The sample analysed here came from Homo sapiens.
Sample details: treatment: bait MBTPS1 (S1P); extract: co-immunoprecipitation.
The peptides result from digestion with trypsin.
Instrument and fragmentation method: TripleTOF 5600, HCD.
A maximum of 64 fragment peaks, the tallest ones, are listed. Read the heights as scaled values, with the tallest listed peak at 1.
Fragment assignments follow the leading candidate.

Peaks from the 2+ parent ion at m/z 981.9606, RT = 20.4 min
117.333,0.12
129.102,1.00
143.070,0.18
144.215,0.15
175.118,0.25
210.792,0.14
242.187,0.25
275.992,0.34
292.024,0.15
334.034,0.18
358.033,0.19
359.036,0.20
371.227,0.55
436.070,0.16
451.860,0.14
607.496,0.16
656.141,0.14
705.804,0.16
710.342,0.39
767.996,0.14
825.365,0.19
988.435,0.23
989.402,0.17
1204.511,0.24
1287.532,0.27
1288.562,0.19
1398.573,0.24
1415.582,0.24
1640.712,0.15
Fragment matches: [(175.118, "y(1)"), (710.342, "y(6)"), (825.365, "y(7)"), (988.435, "y(8)"), (1204.511, "y(10)"), (242.187, "b(2)"), (371.227, "b(3)")]
First choice: LKEIQM(ox)SEYDAATYER
ID confidence: 90%
Next best: -
PTMs: oxidation on M6; Formula: C84H131N21O31S; Mass error: +1.3 ppm; Share of listed intensity explained: 30%; Cleavages seen: 7 of 15; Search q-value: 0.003; Source protein: von Willebrand factor A domain-containing protein 8 (VWA8, A3KMH1); Protein positions: 1627-1642; Organism: Homo sapiens; Neutral mass: 1961.907 Da